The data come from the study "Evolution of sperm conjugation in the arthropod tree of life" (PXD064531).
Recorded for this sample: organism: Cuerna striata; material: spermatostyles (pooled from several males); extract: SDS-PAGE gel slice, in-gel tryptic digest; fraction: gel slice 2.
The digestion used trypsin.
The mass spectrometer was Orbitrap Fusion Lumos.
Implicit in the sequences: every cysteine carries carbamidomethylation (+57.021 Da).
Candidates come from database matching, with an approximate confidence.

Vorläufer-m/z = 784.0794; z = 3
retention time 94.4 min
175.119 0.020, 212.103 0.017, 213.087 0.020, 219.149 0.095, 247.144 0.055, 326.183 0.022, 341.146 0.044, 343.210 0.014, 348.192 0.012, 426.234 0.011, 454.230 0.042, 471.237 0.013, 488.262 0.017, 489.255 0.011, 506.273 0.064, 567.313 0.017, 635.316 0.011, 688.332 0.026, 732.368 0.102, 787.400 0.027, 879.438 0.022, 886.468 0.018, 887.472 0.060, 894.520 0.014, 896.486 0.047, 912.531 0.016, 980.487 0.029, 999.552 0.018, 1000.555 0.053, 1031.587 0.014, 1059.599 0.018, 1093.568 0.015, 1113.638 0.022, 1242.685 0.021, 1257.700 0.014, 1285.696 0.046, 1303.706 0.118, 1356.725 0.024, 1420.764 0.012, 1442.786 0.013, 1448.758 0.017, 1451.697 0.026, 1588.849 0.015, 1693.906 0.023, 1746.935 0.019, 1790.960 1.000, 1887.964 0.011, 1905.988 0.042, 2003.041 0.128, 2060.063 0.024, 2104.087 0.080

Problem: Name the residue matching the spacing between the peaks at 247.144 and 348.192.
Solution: The peaks are 101.048 apart, matching threonine (T) with residue mass 101.048.

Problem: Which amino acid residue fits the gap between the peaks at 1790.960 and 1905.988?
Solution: A gap of 115.028 fits aspartate (D), residue mass 115.027.

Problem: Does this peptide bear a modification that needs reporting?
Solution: No, none.

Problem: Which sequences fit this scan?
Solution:
1. FVTPDPAYRPLITFPEYPAR | very high

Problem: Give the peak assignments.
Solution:
175.119	y(1)
213.087	int(PD)
219.149	a(2)
247.144	b(2)
326.183	y(3)-NH3
343.210	y(3)
348.192	b(3)
488.262	y(4)-H2O
506.273	y(4)
635.316	y(5)
732.368	y(6)
879.438	y(7)
887.472	y(15)-NH3^2
980.487	y(8)
1093.568	y(9)
1285.696	y(11)-H2O
1303.706	y(11)
1442.786	y(12)-NH3
1693.906	y(14)
1790.960	y(15)
1887.964	y(16)-H2O
1905.988	y(16)
2003.041	y(17)
2104.087	y(18)
Likely co-fragmented peptide: IPNEIIVVGSSYFK (2+, m/z 783.43): b(4) 454.230, b(5) 567.313, y(6) 688.332, y(7) 787.400, y(8) 886.468, y(9) 999.552